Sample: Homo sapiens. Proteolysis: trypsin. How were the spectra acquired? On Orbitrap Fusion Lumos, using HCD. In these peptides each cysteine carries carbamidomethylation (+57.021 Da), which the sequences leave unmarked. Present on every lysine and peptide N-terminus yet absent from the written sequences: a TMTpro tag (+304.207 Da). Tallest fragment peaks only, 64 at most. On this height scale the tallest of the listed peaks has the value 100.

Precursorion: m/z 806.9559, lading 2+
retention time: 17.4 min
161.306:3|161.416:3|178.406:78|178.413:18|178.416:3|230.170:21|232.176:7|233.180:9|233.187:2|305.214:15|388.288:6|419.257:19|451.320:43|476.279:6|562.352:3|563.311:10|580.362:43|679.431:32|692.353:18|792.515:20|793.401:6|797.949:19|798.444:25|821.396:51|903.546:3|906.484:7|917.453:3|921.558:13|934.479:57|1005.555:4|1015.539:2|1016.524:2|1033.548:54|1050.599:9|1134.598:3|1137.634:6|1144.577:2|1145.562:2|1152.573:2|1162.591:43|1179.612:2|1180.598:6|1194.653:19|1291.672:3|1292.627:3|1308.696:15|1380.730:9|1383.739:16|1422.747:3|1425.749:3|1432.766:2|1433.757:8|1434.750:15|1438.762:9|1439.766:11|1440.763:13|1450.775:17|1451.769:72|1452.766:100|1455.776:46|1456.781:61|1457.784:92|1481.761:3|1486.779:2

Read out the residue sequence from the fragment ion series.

Neutral mass 1611.897 Da (precursor m/z 806.9559, 2+).

The y series is read from the C-terminus and starts from water plus a proton (19.018):
y1 451.320: +432.302 = K(+304.21)
y2 580.362: +129.042 = E
y3 679.431: +99.069 = V
y4 792.515: +113.084 = L/I
y5 921.558: +129.043 = E
y6 1050.599: +129.041 = E
y7 1137.634: +87.035 = S
y8 1194.653: +57.019 = G
What is left from the last y ion to MH+: 418.25 = N with the terminal +304.21

b ladder, starting at 1.007 for a proton, read from the N-terminus:
b1 419.257: +418.250 = N with the terminal +304.21
b2 476.279: +57.022 = G
b3 563.311: +87.032 = S
b4 692.353: +129.042 = E
b5 821.396: +129.043 = E
b6 934.479: +113.083 = L/I
b7 1033.548: +99.069 = V
b8 1162.591: +129.043 = E
Gap between the last b ion and the whole peptide (MH+, less water): 432.30 = K(+304.21)

The peptide NGSEELVEK is the match, with a theoretical mass of 1611.896 Da. Telling L from I takes more than these masses.

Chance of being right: 0.99
Matched peaks: 934.479: b6; 1033.548: b7; 821.396: b5; 580.362: y2; 1162.591: b8; 451.320: y1; 679.431: y3; 798.444: parent-NH3++; 792.515: y4; 797.949: parent-H2O++; 419.257: b1; 1194.653: y8; 692.353: b4; 305.214: whole tag; 921.558: y5; 563.311: b3; 1050.599: y6; 906.484: a6; 793.401: a5; 1137.634: y7; 476.279: b2; 1005.555: a7; 562.352: y2-H2O; 903.546: y5-H2O; 917.453: b6-NH3; 1134.598: a8; 1145.562: b8-NH3; 1015.539: b7-H2O; 1144.577: b8-H2O; 1016.524: b7-NH3